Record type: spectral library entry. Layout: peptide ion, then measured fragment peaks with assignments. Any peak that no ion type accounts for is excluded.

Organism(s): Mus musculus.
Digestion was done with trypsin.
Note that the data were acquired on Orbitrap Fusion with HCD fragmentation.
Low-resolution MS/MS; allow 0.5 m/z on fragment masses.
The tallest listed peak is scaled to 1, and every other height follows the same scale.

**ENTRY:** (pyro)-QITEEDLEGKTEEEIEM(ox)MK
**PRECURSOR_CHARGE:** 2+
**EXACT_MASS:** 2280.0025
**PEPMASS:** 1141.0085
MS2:
129.2=0.17(y1-H2O)  147.1=0.10(y1)  278.2=0.09(y2)  326.1=0.09(b3)  425.1=0.08(y3)
455.3=0.07(b4)  554.2=0.10(y4)  584.2=0.10(b5)  667.3=0.11(y5)  699.4=0.12(b6)
778.3=0.10(y6-H2O)  812.4=0.10(b7)  1029.3=0.12(y17++)  1109.3=1.00(b10-NH3)  1340.6=0.09(y11)
Posterior probability: 0.90
Runners-up: (pyro)-QITEEDLEGKTEEEIEMM(ox)K [0.10]

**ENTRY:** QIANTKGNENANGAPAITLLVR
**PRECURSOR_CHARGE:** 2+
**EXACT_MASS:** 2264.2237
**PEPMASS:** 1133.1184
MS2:
175.1=0.42(y1)  214.2=0.16(a2)  242.2=0.18(b2)  274.2=0.14(y2)  387.3=0.13(y3)
427.2=0.11(b4)  511.3=0.26(b5-NH3)  528.3=0.15(b5)  601.4=0.37(y5)  602.4=0.12(y5 M+1)
714.5=0.13(y6)  869.7=0.39(y17++)  882.6=1.00(y8)  883.6=0.53(y8 M+1)  953.5=0.24(y9)
1010.7=0.36(y10)  1011.7=0.19(y10 M+1)  1012.8=0.86(y20++)  1255.7=0.16(b12)  1291.7=0.18(y13-H2O)
1309.8=0.30(y13)  1310.7=0.22(y13 M+1)  1366.6=0.12(b14-NH3)  1383.7=0.14(b14)  1438.8=0.12(y14)
Posterior probability: 0.99

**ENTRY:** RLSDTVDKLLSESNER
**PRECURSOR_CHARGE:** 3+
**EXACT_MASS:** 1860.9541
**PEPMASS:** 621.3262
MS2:
129.1=0.56(a1)  175.2=0.17(y1)  304.2=0.04(y2)  357.2=0.10(b3)  359.2=0.06(y9+++)
472.3=0.19(b4)  473.4=0.05(b4 M+1)  474.4=0.05(y8++)  488.2=0.05(y4-NH3)  515.0=0.67(b9++)
571.5=0.28(b10++)  634.3=0.17(y5)  672.4=0.43(b6)  721.4=1.00(y6)  722.4=0.33(y6 M+1)
787.3=0.66(b7)  788.4=0.26(b7 M+1)  816.5=0.07(y7-H2O)  834.4=0.93(y7)  835.4=0.44(y7 M+1)
915.5=0.28(b8)  916.5=0.15(b8 M+1)  929.5=0.11(y8-H2O)  947.5=0.38(y8)  948.5=0.23(y8 M+1)
1028.6=0.06(b9)  1190.7=0.04(y10)  1191.6=0.04(y10 M+1)
Posterior probability: 0.98